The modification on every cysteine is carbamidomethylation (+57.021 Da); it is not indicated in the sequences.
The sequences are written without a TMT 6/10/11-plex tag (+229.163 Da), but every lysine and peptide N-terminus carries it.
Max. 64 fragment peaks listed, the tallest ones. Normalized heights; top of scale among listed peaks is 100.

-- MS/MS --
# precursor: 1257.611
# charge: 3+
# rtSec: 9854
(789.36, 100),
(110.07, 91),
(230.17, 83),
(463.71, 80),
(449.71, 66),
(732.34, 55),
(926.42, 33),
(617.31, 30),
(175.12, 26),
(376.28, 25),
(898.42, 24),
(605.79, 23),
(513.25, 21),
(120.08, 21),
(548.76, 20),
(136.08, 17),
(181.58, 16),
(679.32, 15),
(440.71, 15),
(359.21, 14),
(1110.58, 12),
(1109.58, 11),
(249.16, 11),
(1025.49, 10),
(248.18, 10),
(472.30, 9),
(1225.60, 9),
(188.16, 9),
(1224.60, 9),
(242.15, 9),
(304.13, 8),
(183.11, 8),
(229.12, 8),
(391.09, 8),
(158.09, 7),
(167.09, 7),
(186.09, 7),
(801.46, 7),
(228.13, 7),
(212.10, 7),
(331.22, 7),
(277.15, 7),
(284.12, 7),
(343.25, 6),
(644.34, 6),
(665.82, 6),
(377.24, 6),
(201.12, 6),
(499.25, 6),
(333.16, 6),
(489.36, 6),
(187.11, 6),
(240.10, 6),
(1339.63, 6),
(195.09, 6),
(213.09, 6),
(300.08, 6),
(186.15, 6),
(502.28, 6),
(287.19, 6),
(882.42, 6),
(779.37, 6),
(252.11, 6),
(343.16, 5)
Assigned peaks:
m/z 789.36: b6
m/z 110.07: imm H
m/z 230.17: tag ion
m/z 463.71: b7^2
m/z 732.34: b5
m/z 926.42: b7
m/z 617.31: b4
m/z 175.12: y1
m/z 898.42: a7
m/z 605.79: b10^2
m/z 513.25: b8^2
m/z 120.08: imm F
m/z 548.76: b9^2
m/z 136.08: imm Y
m/z 679.32: b11^2
m/z 1110.58: y9 iso1
m/z 1109.58: y9
m/z 249.16: IY-CO internal
m/z 1025.49: b8
m/z 1225.60: y10 iso1
m/z 1224.60: y10
m/z 242.15: IQ internal
m/z 229.12: VE internal
m/z 391.09: DDC internal
m/z 158.09: y1-NH3
m/z 167.09: GH-CO internal
m/z 186.09: AN internal
m/z 228.13: QV internal
m/z 277.15: IY internal
m/z 201.12: VE-CO internal
m/z 333.16: ANF internal
m/z 187.11: VS internal
m/z 1339.63: y11
m/z 195.09: GH internal
m/z 502.28: b3
m/z 287.19: b1
Possible sequences:
1) GTNDDGHVANFVETEQVIYLDDCVSSFIQIR | 0.90
Molecular formula: C161[13C]4H253N42[15N]O56S
Theoretical neutral mass: 3769.8097 Da
Source protein: Synaptojanin-1 (Synj1, Q8CHC4)
Species: Mus musculus
Order not fixed by the main ion series: T2-N3, V12-L20, C23-I30

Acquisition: Taxon: Mus musculus. Experimental condition: strain: C57BL/6J background; material: hippocampus; time: postnatal day 20; extract: total proteome (phospho-enrichment flow-through), high-pH reversed-phase fraction; tmt mix: 5 control and 5 Ndr1/2 double knockout hippocampi; fraction: high-pH fraction 4. Proteins were cut into peptides with trypsin. Measured on Orbitrap Eclipse (HCD).